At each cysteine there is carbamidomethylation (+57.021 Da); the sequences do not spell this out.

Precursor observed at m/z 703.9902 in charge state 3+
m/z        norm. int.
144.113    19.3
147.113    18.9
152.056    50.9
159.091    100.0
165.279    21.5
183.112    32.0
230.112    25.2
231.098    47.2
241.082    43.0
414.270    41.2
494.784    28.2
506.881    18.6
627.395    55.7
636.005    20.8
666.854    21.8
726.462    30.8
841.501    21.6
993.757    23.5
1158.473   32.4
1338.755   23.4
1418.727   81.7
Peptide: EESCWSLDDFDVGRPLGK (strong, 90%)
Mods: only the fixed ones
Calculated monoisotopic mass: 2108.9473 Da
Precursor error: +0.7 ppm
Protein match: Aurora kinase (air-1, G5EDL3)
Precursor neutral mass: 2108.949 Da
Stretches of unproven order: E1-W5, S6-D9, G13-R14, P15-G17
Fragment ions:
y1	147.113
Imm-W	159.091
a2	231.098
b2-H2O	241.082
y4	414.270
y9(2+)	494.784
y6	627.395
y7	726.462
y8	841.501
y13	1418.727

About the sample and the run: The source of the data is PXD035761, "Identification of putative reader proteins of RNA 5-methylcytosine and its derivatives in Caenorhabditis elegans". The sample was obtained from Caenorhabditis elegans. Conditions of this sample: material: whole worm lysate, RNA bait pulldown; time: gravid adult; medium: NGM plates with E. coli HB101. Cleavage enzyme: trypsin. Spectra were acquired on Q Exactive. Multiply charged fragments may be listed at their singly charged m/z, since the data were charge-deconvoluted.